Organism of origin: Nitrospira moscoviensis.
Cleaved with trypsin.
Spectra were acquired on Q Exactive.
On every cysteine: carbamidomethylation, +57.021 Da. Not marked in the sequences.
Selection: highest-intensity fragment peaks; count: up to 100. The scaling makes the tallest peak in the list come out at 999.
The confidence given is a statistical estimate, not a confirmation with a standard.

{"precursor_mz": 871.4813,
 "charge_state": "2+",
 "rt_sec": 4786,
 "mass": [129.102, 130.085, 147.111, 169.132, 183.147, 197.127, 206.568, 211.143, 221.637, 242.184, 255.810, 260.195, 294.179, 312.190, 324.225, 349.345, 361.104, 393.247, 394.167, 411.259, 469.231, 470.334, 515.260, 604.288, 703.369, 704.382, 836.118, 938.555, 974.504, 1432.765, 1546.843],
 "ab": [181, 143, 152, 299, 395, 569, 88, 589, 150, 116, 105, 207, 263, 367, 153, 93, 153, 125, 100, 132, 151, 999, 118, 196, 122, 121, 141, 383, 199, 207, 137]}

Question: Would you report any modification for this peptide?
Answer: No, none.

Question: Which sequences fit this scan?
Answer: VPITYETPELEPILK (confident, 99%)

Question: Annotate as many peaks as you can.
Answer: 470.334 y4, 211.143 PI internal, 197.127 b2, 183.147 PI-CO internal, 938.555 y8, 312.190 PIT internal, 169.132 a2, 294.179 PIT-H2O internal, 260.195 y2, 1432.765 y12, 129.102 y1-H2O, 324.225 PIL internal, 147.111 y1, 469.231 PELE internal, 130.085 y1-NH3, 411.259 b4, 393.247 b4-H2O, 703.369 b6, 242.184 y2-H2O

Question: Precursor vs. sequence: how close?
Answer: Using the theoretical m/z of 871.4848, one obtains an error of -4.0 ppm.

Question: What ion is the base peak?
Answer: Assignment for m/z 470.334: y4, i.e. the last 4 residues (PILK), charge 1+.

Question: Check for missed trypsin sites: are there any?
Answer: None were missed.

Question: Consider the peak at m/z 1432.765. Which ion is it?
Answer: For m/z 1432.765, the assignment is y12: the last 12 residues (TYETPELEPILK), charge 1+.